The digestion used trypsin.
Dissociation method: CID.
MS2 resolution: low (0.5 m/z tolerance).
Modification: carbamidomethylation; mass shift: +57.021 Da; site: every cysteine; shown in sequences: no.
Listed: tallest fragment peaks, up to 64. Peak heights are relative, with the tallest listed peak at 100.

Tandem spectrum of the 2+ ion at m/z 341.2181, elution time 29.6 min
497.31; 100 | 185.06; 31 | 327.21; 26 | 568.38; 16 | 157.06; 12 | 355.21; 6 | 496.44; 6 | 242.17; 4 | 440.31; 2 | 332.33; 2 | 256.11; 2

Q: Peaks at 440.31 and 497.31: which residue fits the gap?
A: Delta = 57.00; match: glycine (G) (residue mass 57.02).

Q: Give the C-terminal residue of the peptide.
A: That is arginine (R).

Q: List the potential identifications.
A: IAGIAAR[Label:13C(6)15N(4)], 99%

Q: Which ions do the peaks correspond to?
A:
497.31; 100 y_5 | 185.06; 31 y_1 or b_2 | 327.21; 26 y_3 | 568.38; 16 y_6 | 157.06; 12 a_2 | 355.21; 6 b_4 | 496.44; 6 ? | 242.17; 4 b_3 | 440.31; 2 y_4 | 332.33; 2 ? | 256.11; 2 y_2

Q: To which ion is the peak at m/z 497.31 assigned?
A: The m/z 497.31 peak is y_5, meaning the last 5 residues (GIAAR), charge 1+.

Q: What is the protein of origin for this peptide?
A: Alkaline shock protein 23 (asp23, P0A0P8), residues 52 to 58; it is shared, with other genes numbering 4.